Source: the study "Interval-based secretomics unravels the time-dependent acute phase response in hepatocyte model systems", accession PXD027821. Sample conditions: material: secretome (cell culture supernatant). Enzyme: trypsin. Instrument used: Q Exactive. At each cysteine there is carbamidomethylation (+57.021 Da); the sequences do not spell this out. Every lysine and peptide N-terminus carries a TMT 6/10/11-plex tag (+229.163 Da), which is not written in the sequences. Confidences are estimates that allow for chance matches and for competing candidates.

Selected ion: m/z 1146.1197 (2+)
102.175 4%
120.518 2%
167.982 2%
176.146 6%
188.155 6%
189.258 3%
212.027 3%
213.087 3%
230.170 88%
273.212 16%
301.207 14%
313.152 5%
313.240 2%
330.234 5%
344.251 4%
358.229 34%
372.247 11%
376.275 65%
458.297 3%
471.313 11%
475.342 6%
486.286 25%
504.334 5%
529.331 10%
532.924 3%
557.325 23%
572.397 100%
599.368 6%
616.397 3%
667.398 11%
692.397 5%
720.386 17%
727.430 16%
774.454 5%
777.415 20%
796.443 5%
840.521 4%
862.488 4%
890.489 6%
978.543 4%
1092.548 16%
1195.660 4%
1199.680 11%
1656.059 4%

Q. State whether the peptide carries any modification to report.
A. No, nothing to report.

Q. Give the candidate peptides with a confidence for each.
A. AANAYGISDPSQISDPVK
Probability correct: 99%
Competing matches: none in contention

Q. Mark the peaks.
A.
- y(1), 376.275
- y(2), 475.342
- y(3), 572.397
- y(5), 774.454
- y(9), 1199.680
- b(1), 301.207
- b(2), 372.247
- b(3), 486.286
- b(4), 557.325
- b(5), 720.386
- b(6), 777.415
- b(7), 890.489
- b(9), 1092.548
- a(1), 273.212
- a(2), 344.251
- a(3), 458.297
- a(4), 529.331
- DP internal, 213.087
- PSQ internal, 313.152
- tag ion, 230.170